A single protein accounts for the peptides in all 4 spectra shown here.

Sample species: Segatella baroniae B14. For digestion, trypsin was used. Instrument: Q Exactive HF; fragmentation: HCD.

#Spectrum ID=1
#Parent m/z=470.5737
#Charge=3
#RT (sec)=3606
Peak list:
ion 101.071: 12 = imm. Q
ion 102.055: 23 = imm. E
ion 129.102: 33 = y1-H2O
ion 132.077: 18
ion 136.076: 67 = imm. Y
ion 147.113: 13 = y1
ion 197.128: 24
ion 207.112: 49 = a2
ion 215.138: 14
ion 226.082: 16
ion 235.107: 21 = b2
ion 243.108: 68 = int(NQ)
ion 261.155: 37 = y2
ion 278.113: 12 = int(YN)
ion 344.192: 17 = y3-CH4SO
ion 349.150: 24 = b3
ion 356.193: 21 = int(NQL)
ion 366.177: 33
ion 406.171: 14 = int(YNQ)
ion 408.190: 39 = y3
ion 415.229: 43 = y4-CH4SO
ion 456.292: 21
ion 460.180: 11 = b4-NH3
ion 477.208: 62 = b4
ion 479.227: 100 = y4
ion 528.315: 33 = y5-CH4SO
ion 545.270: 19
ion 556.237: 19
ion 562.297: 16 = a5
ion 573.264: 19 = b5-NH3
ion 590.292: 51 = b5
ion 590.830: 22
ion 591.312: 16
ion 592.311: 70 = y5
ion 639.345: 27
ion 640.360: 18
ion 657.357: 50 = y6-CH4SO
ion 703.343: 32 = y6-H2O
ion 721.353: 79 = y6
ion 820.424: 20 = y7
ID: AYNQLVELAM(ox)NK
Certainty: high
Could also be: none found

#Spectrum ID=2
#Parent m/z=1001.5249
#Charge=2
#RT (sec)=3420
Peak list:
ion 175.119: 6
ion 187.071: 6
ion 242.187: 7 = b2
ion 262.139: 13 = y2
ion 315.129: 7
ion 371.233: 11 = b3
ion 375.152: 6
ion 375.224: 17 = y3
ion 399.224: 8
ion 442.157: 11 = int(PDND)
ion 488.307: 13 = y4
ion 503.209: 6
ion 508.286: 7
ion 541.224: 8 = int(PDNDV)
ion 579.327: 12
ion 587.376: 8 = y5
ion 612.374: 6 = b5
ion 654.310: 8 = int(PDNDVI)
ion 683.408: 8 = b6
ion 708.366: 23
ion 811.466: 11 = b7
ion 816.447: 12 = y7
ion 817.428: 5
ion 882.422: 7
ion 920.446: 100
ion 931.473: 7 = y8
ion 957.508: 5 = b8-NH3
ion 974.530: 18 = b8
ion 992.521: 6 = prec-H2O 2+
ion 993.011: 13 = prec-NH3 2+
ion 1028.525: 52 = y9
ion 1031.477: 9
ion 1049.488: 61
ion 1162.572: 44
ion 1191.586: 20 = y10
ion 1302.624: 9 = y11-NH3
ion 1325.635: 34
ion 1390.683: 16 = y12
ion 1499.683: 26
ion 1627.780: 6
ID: LKELQAQYPDNDVILDK
Certainty: high
Could also be: none found

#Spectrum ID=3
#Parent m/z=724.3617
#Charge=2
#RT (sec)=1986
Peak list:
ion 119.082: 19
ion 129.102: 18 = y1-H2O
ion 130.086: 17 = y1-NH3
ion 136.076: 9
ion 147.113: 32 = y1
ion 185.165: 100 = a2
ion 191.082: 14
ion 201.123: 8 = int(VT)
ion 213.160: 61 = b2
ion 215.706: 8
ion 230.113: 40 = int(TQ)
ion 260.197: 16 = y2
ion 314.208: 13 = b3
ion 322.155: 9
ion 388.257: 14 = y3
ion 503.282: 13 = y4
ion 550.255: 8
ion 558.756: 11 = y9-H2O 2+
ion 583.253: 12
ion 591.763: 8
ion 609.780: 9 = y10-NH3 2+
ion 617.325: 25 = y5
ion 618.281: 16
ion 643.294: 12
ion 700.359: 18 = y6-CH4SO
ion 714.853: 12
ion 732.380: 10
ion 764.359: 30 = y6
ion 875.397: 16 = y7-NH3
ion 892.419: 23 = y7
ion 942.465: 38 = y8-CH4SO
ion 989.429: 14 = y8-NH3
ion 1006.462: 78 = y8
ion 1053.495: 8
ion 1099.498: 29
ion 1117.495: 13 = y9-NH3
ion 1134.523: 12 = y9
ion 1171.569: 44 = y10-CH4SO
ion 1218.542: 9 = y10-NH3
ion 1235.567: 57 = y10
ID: IVTQNQM(ox)NDQLK
Certainty: high
Could also be: none found

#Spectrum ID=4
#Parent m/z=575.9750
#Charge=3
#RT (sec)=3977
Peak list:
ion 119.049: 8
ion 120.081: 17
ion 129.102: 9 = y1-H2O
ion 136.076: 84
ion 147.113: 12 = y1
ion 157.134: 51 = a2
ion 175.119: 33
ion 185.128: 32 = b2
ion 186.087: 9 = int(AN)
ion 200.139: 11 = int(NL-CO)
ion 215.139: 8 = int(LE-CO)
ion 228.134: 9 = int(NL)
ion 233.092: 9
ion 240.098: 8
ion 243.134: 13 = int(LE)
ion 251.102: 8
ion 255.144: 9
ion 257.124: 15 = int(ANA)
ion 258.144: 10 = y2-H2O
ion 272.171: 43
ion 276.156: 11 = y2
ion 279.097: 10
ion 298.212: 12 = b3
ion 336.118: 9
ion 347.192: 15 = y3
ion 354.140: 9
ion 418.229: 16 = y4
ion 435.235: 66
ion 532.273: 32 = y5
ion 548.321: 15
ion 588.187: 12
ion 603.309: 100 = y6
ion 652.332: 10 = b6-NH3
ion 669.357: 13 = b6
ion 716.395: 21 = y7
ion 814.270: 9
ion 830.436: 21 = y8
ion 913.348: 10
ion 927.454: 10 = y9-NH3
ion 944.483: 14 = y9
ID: ALLEQNLNNLANAAEK
Certainty: high
Could also be: none found

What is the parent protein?
Putative tetratricopeptide repeat domain protein (PBR_1916, D8DZ11).

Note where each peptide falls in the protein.
ALLEQNLNNLANAAEK (35-50), AYNQLVELAMNK (53-64), IVTQNQMNDQLK (71-82), LKELQAQYPDNDVILDK (249-265).

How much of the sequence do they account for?
The coverage comes to 57 of 403 residues, or 14%.